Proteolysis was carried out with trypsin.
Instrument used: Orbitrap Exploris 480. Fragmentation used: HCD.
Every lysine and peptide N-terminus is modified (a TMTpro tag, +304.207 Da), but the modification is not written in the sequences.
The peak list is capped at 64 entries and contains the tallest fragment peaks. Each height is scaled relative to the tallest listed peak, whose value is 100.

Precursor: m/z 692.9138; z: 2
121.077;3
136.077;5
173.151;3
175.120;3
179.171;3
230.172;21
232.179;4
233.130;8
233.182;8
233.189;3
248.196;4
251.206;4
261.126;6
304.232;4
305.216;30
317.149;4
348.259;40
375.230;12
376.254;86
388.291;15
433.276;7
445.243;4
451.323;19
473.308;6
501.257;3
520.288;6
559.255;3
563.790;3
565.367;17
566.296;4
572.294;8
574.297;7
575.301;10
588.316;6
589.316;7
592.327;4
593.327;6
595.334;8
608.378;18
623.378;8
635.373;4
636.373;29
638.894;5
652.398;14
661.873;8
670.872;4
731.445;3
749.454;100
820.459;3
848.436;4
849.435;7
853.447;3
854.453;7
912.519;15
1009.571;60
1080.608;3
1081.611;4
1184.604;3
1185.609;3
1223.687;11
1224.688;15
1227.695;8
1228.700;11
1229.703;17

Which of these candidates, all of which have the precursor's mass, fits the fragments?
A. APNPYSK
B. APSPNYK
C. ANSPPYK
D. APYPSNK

Best fit: D

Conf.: confident, 99%
Annotation: imm Y at 136.077, int(PY-CO) at 233.130, int(PY) at 261.126, whole tag at 305.216, a1 at 348.259, y4 2+ at 375.230, b1 at 376.254, y1 at 451.323, b2 at 473.308, int(PYPSN) at 559.255, y2 at 565.367, a3 at 608.378, y3-NH3 at 635.373, b3 at 636.373, y3 at 652.398, y4-H2O at 731.445, y4 at 749.454, b5 at 820.459, y5 at 912.519, y6 at 1009.571